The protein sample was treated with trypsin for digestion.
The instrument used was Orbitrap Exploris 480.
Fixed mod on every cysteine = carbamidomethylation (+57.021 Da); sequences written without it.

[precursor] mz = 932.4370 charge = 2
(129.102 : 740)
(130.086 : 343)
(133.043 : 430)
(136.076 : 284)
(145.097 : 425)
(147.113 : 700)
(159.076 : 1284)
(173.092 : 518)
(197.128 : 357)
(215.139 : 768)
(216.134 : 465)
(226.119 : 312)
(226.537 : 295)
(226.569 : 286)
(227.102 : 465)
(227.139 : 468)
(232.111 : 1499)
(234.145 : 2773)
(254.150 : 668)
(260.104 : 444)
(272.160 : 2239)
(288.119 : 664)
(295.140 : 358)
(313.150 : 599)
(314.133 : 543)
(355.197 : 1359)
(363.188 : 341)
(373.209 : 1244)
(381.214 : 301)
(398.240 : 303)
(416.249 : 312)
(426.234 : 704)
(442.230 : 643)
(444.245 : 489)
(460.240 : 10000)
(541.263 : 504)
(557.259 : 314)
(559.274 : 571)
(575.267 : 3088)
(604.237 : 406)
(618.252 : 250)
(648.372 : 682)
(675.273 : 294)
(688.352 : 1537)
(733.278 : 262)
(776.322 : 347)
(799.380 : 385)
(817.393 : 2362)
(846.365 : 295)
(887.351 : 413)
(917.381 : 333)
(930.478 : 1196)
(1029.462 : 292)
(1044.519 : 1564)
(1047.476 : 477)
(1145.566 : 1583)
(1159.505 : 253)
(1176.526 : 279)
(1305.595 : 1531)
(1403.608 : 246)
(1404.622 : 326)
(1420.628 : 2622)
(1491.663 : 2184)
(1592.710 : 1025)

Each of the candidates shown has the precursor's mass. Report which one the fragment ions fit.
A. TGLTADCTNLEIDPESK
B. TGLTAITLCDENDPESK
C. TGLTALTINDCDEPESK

Candidate A, TGLTADCTNLEIDPESK. The matched b and y ions number 22 for A, 13 for B and 12 for C.

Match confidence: high
Peak labels:
y1-H2O: 129.102
y1-NH3: 130.086
imm. C(cam): 133.043
internal TA-CO: 145.097
y1: 147.113
b2: 159.076
internal TA: 173.092
internal LT-H2O: 197.128
internal LT: 215.139
y2-H2O: 216.134
internal PE: 227.102
y2: 234.145
b3-H2O: 254.150
b3: 272.160
internal TAD: 288.119
internal PES: 314.133
b4-H2O: 355.197
y3: 363.188
b4: 373.209
a5: 416.249
b5-H2O: 426.234
y4-H2O: 442.230
b5: 444.245
y4: 460.240
b6-H2O: 541.263
y5-H2O: 557.259
b6: 559.274
y5: 575.267
y6: 688.352
y7-H2O: 799.380
y7: 817.393
y8: 930.478
b10-H2O: 1029.462
y9: 1044.519
b10: 1047.476
y10: 1145.566
b11: 1176.526
y11: 1305.595
y12-NH3: 1403.608
b13: 1404.622
y12: 1420.628
y13: 1491.663
y14: 1592.710